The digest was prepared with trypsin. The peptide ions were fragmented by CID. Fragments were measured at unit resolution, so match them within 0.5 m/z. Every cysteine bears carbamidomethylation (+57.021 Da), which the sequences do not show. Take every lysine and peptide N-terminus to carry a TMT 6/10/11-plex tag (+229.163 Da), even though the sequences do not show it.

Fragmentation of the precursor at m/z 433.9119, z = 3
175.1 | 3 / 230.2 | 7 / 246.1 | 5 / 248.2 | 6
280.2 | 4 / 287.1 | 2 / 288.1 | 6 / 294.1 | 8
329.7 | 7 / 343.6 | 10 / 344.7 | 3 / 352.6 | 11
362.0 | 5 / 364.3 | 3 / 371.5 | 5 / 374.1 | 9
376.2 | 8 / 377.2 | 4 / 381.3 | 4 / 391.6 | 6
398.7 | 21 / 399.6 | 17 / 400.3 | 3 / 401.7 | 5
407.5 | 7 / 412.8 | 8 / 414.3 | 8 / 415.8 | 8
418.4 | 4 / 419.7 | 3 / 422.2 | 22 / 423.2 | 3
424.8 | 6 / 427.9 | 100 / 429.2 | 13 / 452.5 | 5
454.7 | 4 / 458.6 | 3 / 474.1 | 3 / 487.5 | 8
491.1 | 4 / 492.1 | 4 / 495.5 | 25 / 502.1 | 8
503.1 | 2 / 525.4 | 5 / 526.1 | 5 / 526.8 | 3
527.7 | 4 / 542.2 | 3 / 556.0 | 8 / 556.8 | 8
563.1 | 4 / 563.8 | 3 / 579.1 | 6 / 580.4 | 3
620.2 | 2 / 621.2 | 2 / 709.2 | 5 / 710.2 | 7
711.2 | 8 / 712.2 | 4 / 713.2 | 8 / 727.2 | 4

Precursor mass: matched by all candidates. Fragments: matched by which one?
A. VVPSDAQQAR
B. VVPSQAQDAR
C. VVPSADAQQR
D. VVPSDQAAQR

Answer A: VVPSDAQQAR. The number of matched b and y ions is 10 for A, 7 for B, 6 for C and 8 for D.

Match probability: 99%
Assigned peaks:
mz,ion
175.1,y1
246.1,y2
374.1,y3
502.1,y4
427.9,p-H2O+++
503.1,y4 iso1